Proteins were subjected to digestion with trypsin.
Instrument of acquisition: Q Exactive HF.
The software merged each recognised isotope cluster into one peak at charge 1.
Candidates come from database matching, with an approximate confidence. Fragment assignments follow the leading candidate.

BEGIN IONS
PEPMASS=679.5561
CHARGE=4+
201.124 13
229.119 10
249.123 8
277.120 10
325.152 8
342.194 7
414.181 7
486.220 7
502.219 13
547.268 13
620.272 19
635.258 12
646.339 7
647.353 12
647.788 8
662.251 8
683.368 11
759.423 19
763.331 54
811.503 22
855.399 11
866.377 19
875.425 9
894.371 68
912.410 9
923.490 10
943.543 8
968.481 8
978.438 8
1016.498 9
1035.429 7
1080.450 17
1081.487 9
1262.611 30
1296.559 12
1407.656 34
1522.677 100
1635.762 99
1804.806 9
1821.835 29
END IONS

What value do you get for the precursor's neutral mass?
The value is 2714.195 Da, the product of (m/z − 1.00728) and 4.

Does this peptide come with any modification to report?
Yes, list carbamidomethylation on C4, carbamidomethylation on C12 and carbamidomethylation on C19.

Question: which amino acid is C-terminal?
It is lysine (K).

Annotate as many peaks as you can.
620.272 (y5) | 978.438 (y8) | 647.788 (y10 2+) | 1407.656 (y11) | 1522.677 (y12) | 1635.762 (y13) | 1821.835 (y14) | 502.219 (b4) | 325.152 (b5 2+) | 763.331 (b6) | 894.371 (b7) | 1080.450 (b8) | 1804.806 (y14-NH3) | 866.377 (a7) | 201.124 (internal ID-CO) | 229.119 (internal ID)

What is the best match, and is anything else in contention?
#1 RGQC[+57.0215]FNMWIDLC[+57.0215]RPFNPTC[+57.0215]DK | firm, 99%

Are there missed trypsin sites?
Missed after R1; count 1.

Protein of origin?
Protein-glutamine gamma-glutamyltransferase K (tgm1l2, A0AC58IMJ0), residues 203 to 223.

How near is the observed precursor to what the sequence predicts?
Computed m/z 679.5566, giving -0.8 ppm error.

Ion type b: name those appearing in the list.
b4, b5, b6, b7 and b8.